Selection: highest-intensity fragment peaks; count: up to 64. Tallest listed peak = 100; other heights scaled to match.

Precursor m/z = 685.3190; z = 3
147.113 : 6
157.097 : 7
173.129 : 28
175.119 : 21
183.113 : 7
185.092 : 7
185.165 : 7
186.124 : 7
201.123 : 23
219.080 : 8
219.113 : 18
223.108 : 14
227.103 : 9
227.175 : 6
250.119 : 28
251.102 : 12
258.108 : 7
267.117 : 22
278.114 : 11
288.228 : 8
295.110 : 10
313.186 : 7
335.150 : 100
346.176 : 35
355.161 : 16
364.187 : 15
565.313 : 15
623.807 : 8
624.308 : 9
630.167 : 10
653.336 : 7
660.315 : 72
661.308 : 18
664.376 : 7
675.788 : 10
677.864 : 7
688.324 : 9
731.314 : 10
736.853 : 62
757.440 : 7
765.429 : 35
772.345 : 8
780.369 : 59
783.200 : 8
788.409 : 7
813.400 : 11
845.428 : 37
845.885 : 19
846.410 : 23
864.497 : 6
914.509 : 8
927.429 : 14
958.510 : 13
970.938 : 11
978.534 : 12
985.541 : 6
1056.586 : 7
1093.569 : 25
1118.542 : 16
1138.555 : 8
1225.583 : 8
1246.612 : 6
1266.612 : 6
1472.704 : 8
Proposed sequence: LSYMSPEQC[+57.0215]LGKPLDC[+57.0215]R 99%
Mods: carbamidomethylation on C9 and carbamidomethylation on C16 | Formula: C86H140N24O28S3 | Calculated monoisotopic mass: 2052.9431 Da | Share of listed intensity explained: 68% | Backbone bonds with an ion: 14 of 16 | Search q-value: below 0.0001 | Protein: Serine/threonine protein kinase (MXAN_5116, Q1D253) | Taxon: Myxococcus xanthus | Order not fixed by the main ion series: P13-D15
Fragment assignments: 157.097 is internal-SP-CO | 173.129 is a2 | 175.119 is y1 | 183.113 is b2-H2O | 185.092 is internal-SP | 186.124 is internal-GK | 201.123 is b2 | 219.080 is internal-MS | 223.108 is internal-SY-CO | 227.103 is internal-PE | 251.102 is internal-SY | 258.108 is internal-EQ | 267.117 is internal-YM-CO | 295.110 is internal-YM | 335.150 is y2 | 346.176 is b3-H2O | 355.161 is internal-PEQ | 364.187 is b3 | 623.807 is y10^2 | 624.308 is y10^2 13C | 660.315 is y5 | 661.308 is b6-H2O | 688.324 is y11^2 | 736.853 is y12^2 | 780.369 is y13^2 | 788.409 is y6 | 845.428 is y7 | 845.885 is y14^2 | 927.429 is y15^2 | 958.510 is y8 | 970.938 is y16^2 | 1118.542 is y9 | 1246.612 is y10 | 1472.704 is y12

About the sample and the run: Origin (species): Myxococcus xanthus DK 1622. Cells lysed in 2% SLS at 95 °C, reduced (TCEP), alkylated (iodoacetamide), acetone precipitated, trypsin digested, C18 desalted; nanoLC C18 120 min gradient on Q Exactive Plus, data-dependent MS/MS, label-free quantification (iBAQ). Cleaved with trypsin.